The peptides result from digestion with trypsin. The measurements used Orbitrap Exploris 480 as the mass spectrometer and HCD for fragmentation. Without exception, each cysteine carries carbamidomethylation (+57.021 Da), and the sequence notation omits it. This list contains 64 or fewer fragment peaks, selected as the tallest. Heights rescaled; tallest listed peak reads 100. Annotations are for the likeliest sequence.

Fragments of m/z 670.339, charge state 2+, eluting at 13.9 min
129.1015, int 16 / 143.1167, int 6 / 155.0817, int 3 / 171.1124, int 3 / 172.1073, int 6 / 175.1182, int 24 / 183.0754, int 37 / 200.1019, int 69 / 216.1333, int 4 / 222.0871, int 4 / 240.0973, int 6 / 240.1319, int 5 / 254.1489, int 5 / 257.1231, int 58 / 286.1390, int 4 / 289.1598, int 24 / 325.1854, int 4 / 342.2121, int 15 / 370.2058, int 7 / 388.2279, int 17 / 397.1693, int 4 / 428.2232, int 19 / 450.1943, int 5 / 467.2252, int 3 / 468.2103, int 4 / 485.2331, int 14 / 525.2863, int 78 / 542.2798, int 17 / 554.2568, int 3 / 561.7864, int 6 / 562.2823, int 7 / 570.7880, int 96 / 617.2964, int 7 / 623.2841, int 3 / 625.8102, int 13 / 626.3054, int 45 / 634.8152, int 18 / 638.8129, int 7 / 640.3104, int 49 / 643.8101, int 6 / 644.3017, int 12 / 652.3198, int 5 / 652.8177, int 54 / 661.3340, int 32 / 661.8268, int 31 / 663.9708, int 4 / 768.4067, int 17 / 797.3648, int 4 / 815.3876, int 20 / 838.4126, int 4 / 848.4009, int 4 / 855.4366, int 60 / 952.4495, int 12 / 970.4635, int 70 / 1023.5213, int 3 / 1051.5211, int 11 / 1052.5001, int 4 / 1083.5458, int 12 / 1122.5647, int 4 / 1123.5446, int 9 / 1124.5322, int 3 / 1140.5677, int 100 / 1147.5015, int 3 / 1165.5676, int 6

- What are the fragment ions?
  1140.5677 (y10), 570.7880 (y10(2+)), 525.2863 (y4), 970.4635 (y8), 200.1019 (b2), 855.4366 (y7), 257.1231 (b3), 640.3104 (y5), 626.3054 (y11-NH3(2+)), 183.0754 (b2-NH3), 661.3340 (p-H2O(2+)), 661.8268 (p-NH3(2+)), 289.1598 (y2), 175.1182 (y1), 815.3876 (b8), 428.2232 (y7(2+)), 634.8152 (y11(2+)), 768.4067 (y6), 542.2798 (y9(2+)), 388.2279 (y3), 342.2121 (a4), 485.2331 (b5), 625.8102 (y11-H2O(2+)), 952.4495 (b9), 1083.5458 (y9), 1051.5211 (b10), 1123.5446 (y10-NH3), 370.2058 (b4), 561.7864 (y10-H2O(2+)), 172.1073 (a2), 240.0973 (b3-NH3), 143.1167 (GL-CO internal), 1122.5647 (y10-H2O), 468.2103 (b5-NH3), 838.4126 (y7-NH3), 216.1333 (SK internal), 286.1390 (GLD internal), 467.2252 (b5-H2O), 1023.5213 (a10), 171.1124 (GL internal), 623.2841 (y5-NH3), 554.2568 (b6-H2O)

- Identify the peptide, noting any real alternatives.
  AQGLDSKDHVNR
Estimated probability: 99%

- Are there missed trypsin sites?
  Uncut after K7; total 1.

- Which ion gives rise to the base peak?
  m/z 1140.5677, ion y10, the last 10 residues (GLDSKDHVNR), charge 1+.

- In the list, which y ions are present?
  y1, y2, y3, y4, y5, y6, y7, y8, y9, y10 and y11.